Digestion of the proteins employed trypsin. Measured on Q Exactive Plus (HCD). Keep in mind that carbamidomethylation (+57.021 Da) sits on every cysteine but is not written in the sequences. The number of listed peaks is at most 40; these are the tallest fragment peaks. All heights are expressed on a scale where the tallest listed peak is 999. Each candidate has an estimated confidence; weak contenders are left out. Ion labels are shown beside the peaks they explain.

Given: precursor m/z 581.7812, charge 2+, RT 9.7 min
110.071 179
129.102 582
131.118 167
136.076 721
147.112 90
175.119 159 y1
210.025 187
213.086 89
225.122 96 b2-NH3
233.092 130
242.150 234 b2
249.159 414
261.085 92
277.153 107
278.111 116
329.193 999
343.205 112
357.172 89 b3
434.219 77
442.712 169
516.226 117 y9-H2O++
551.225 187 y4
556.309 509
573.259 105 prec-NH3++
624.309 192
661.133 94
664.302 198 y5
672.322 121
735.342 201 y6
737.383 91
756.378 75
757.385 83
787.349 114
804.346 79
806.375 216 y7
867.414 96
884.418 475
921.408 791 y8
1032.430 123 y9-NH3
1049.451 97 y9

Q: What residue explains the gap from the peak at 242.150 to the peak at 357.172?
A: gap=115.022; residue=aspartate (D); residue mass=115.027

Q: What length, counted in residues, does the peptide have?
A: The peptide is 10 residues long.

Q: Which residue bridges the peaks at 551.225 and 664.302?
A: The gap equals 113.077 and corresponds to leucine or isoleucine (L/I), which has a residue mass of 113.084.

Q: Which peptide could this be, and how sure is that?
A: IQDAALSCER
Match confidence: very high

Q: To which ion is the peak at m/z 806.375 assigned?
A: Ion: y7. m/z: 806.375. Corresponds to the last 7 residues (AALSCER), charge 1+.

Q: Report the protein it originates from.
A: Ankyrin repeat domain-containing protein 26 (ANKRD26, Q9UPS8), residues 728 to 737.

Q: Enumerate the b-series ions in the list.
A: b2 and b3.

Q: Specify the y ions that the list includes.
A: y1, y4, y5, y6, y7, y8 and y9.